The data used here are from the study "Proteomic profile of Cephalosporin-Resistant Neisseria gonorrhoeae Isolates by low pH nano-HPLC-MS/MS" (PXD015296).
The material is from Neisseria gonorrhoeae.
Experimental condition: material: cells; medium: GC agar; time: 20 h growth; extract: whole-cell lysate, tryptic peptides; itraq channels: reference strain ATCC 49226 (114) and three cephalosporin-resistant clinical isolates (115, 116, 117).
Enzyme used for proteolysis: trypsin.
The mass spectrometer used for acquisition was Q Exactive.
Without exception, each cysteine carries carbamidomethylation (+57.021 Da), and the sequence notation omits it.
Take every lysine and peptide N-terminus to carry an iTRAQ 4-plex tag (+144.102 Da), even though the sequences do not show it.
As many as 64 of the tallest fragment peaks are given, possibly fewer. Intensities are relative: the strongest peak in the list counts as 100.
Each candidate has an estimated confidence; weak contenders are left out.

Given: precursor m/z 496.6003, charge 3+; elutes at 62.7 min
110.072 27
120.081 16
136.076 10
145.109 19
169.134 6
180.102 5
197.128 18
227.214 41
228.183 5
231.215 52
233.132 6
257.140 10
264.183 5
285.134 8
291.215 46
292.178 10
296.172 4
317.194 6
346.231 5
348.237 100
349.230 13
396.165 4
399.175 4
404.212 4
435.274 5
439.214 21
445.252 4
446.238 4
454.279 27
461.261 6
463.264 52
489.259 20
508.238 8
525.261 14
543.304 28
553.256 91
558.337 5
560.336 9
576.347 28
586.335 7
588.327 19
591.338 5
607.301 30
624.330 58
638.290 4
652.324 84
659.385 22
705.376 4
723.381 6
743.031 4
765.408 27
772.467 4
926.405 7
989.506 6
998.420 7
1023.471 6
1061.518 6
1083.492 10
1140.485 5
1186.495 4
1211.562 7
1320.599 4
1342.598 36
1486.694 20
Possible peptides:
  FM[Oxidation]NVLM[Oxidation]IDGK - firm
PTMs: oxidation on M2 and oxidation on M6
Chemical formula: C60[13C]6H110N14[15N]2O18S2
Monoisotopic mass: 1486.7767 Da
Precursor error: +1.6 ppm
Intensity explained: 58%
Bonds covered: 9 of 9
Protein match: Small ribosomal subunit protein uS7 (rpsG, Q5F5S2)
Protein's organism: Neisseria gonorrhoeae
Observed mass: 1486.779 Da
Peak assignments:
348.237: y2
553.256: b3
652.324: b4
624.330: a4
463.264: y3
291.215: y1
576.347: y4
765.408: b5
659.385: y5-CH4SO
439.214: b2
489.259: b3-CH4SO
145.109: cleaved tag
588.327: b4-CH4SO
120.081: imm(F)
525.261: a3
292.178: b1
723.381: y5
264.183: a1
558.337: y4-H2O
446.238: y3-NH3
445.252: y3-H2O
705.376: y5-H2O
772.467: y6-CH4SO